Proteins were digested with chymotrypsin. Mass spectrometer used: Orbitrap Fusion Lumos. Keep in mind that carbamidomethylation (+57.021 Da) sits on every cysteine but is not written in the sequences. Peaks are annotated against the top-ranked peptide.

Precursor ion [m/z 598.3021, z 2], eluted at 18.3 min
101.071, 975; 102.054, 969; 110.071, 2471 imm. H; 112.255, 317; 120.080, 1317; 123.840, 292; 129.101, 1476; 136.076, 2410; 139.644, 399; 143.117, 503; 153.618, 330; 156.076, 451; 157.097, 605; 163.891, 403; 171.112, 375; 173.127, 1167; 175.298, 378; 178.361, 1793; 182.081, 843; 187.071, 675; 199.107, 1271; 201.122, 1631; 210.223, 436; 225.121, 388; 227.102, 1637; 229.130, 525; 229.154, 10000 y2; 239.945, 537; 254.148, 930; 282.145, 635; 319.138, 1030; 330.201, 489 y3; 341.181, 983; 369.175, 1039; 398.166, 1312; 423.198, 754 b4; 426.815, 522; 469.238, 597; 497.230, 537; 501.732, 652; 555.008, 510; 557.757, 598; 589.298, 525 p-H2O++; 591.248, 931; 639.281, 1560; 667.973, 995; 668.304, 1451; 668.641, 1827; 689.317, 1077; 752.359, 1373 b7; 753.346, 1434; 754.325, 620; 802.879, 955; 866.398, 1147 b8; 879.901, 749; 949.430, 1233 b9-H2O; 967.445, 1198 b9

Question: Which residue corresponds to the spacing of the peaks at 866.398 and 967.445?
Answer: The spacing of 101.047 matches threonine (T), whose residue mass is 101.048.

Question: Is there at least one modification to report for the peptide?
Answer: Negative.

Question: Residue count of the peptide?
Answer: It contains 11 residues.

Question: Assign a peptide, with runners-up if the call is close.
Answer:
#1 VDAHTDINTPL - 99%

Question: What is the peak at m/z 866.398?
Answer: mz=866.398; ion=b8; description=the first 8 residues (VDAHTDIN), charge 1+